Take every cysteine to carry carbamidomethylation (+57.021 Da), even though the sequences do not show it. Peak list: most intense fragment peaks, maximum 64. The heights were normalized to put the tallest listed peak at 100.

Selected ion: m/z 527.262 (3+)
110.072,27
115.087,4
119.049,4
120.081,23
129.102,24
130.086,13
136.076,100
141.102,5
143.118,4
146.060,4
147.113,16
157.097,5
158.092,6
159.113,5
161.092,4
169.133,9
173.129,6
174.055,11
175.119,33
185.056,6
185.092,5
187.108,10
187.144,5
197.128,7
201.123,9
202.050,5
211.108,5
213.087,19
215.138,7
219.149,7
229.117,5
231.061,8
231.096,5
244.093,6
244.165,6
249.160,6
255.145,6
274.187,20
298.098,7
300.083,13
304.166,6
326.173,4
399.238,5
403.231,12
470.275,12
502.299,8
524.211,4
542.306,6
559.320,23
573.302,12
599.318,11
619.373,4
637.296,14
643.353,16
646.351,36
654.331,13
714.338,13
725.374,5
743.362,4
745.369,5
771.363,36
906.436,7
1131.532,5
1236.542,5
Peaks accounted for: {"129.102": "internal GV-CO", "136.076": "imm. Y", "157.097": "internal GV", "158.092": "y_1-NH3", "175.119": "y_1", "201.123": "internal VE-CO", "211.108": "internal VE-H2O", "229.117": "internal VE", "274.187": "y_2", "399.238": "b_3", "403.231": "y_3", "470.275": "b_4", "502.299": "y_4", "559.320": "y_5", "599.318": "b_5", "646.351": "y_6", "714.338": "b_6", "771.363": "b_7"}
Call: RELAEDGYSGVEVR
Confidence: 0.99
Could also be: nothing close
Modifications: none
Formula: C66H106N20O25
Monoisotopic mass: 1578.7638 Da
Cleavages seen: 11 of 13
Precursor neutral mass: 1578.764 Da
Order taken from the database: R1-L3

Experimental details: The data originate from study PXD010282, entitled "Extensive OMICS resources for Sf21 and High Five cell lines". Species listed for the study: Spodoptera frugiperda and Trichoplusia ni. Experimental condition: strain: Sf21; material: cells; extract: tryptic peptides, high pH reversed-phase prefractionated; method: MaxQuant Andromeda peak list, HCD FTMS. The digestion used trypsin. Peaks come from MaxQuant's processed lists, in which most multiply charged fragments are given as 1+.